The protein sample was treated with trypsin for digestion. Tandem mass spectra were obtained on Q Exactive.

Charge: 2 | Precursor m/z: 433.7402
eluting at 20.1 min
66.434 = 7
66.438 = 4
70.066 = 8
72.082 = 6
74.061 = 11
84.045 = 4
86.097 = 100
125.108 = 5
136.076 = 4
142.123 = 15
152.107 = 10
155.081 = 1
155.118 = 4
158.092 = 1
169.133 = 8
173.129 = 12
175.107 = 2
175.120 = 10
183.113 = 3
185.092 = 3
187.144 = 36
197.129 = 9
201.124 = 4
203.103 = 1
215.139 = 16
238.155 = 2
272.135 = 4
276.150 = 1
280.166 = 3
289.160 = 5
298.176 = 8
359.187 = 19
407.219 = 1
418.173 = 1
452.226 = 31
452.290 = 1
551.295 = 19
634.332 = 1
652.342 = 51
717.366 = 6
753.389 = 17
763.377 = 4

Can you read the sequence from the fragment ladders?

A precursor at m/z 433.7402 with charge 2+ means a neutral mass of 865.466 Da.

From a start of water plus a proton (19.018), the y ions read from the C-terminal end:
y1 175.120: +156.102 = R
y2 289.160: +114.040 = N
y3 452.226: +163.066 = Y
y4 551.295: +99.069 = V
y5 652.342: +101.047 = T
y6 753.389: +101.047 = T
From the final y ion to the whole peptide (MH+): 113.08 = L/I

This spectrum was matched to LTTVYNR, which has a computed mass of 865.466 Da. The mass differences alone cannot distinguish L from I.

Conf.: 0.99
Annotated peaks: 175.120 [y_1 +R] | 289.160 [y_2 +N] | 452.226 [y_3 +Y] | 551.295 [y_4 +V] | 276.150 [y_4 2+] | 652.342 [y_5 +T] | 753.389 [y_6 +T] | 215.139 [b_2 +LT] | 158.092 [y_1-NH3] | 272.135 [y_2-NH3] | 634.332 [y_5-H2O] | 197.129 [b_2-H2O] | 298.176 [b_3-H2O] | 187.144 [a_2] | 173.129 [TV-CO internal] | 175.107 [TT-CO internal] | 183.113 [TV-H2O internal] | 185.092 [TT-H2O internal] | 201.124 [TV internal] | 203.103 [TT internal] | 72.082 [V immonium] | 74.061 [T immonium] | 86.097 [L/I immonium] | 136.076 [Y immonium]